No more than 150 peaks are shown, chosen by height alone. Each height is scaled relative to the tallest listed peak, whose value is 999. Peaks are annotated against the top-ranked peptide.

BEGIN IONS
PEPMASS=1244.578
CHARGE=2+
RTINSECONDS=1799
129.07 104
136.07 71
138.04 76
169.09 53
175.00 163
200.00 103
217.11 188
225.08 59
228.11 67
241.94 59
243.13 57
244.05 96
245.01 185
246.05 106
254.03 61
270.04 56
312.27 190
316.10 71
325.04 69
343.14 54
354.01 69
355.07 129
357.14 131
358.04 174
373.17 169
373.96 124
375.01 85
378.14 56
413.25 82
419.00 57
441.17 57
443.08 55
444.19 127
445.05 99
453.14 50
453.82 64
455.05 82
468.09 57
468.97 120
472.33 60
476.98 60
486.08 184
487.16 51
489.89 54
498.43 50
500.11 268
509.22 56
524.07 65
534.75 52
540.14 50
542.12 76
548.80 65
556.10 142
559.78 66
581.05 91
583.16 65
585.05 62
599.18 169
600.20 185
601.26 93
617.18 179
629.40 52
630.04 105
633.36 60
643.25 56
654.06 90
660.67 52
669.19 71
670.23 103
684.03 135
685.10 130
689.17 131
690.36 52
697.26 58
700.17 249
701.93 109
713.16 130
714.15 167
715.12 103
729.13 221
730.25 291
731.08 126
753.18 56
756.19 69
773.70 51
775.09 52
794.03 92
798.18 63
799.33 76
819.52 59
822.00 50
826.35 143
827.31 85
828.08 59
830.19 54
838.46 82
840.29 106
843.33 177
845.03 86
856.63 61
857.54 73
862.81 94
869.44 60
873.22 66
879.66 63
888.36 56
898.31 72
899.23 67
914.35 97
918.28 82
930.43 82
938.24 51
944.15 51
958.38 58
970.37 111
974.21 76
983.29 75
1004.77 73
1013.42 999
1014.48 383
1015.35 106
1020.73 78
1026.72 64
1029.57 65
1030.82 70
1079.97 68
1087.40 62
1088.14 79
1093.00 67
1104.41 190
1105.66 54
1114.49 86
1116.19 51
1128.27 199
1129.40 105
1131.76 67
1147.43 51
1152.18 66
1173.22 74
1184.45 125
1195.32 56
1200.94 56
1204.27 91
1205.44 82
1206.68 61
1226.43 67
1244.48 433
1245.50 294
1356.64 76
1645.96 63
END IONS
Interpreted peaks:
y1 +R 175.00
y3 +MH 443.08
y4 +G 500.11
y5 +V 599.18
y6 +T 700.17
y9 +PSE 1013.42
y10 +D 1128.27
y12 +LD 1356.64
b2 +MI 245.01
b3 +I 358.04
b6 +NEE 730.25
b7 +L 843.33
y8-H2O 898.31
y11-NH3 1226.43
b4-NH3 455.05
b5-H2O 583.16
b6-NH3 713.16
b7-NH3 826.35
b10-H2O 1114.49
a2 217.11
a4 444.19
a10 1104.41
b6 M+1 731.08
b7-NH3 M+1 827.31
y9 M+1 1014.48
y10 M+1 1129.40
Likeliest peptide: MIINEELMASLDDPSETVGMHR
Reliability: almost certain, 99%
Monoisotopic mass: 2487.1444 Da
Explained intensity: 31%
Backbone bonds with an ion: 12 of 21
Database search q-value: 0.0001
Species: Drosophila melanogaster
Order taken from the database: M1-I2, N4-E6, M8-S10, L11-D12, P14-E16, M20-H21

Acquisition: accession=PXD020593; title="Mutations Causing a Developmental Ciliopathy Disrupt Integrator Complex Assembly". Organisms in this study: Drosophila melanogaster and Homo sapiens. Sample conditions: strain: S2. Enzyme used for proteolysis: trypsin. The mass spectrometer used for acquisition was Orbitrap Fusion. Fragment m/z values are accurate only to about 0.5.